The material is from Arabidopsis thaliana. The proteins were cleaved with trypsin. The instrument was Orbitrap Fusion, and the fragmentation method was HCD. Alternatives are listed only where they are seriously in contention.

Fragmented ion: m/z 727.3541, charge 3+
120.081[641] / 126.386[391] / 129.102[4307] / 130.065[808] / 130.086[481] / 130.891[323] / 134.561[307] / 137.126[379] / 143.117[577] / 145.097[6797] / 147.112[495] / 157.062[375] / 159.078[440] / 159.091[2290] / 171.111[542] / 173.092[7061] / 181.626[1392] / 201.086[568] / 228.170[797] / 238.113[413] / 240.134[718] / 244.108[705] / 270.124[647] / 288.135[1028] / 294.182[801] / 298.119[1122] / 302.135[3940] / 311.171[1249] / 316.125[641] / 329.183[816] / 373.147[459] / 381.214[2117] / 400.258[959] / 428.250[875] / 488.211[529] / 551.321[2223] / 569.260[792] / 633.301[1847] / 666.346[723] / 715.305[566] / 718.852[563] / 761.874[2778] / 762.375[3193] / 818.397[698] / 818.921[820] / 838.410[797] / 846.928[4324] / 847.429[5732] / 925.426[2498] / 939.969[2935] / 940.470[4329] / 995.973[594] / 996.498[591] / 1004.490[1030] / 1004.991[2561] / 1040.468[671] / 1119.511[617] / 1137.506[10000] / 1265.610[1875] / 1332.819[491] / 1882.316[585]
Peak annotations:
- y11, 1137.506
- b2, 173.092
- a2, 145.097
- y17²⁺ isotope, 847.429
- y18²⁺ isotope, 940.470
- y17²⁺, 846.928
- y1-H2O, 129.102
- b3, 302.135
- y15²⁺ isotope, 762.375
- y18²⁺, 939.969
- y15²⁺, 761.874
- y9, 925.426
- imm W, 159.091
- y5, 551.321
- y3, 381.214
- y12, 1265.610
- y12²⁺, 633.301
- y19²⁺, 1004.490
- int. GLSA, 329.183
- y2, 294.182
- int. VK, 228.170
- y11²⁺, 569.260
- y6, 666.346
- int. WG, 244.108
- y10, 1040.468
- imm F, 120.081
- y11-H2O, 1119.511
- y19-NH3²⁺, 995.973
- int. GL-CO, 143.117
- int. AE, 201.086
- int. GL, 171.111
- b4, 488.211
- y1, 147.112
- y1-NH3, 130.086
- int. SA, 159.078
Possible peptides:
- TAEWGLSAVKPDSGDDGISFK (99%)
Modified residues: none | Formula: C96H146N24O34 | Calculated monoisotopic mass: 2179.0433 Da | Precursor error: -1.3 ppm | Matched intensity: 80% | Neutral mass: 2179.040 Da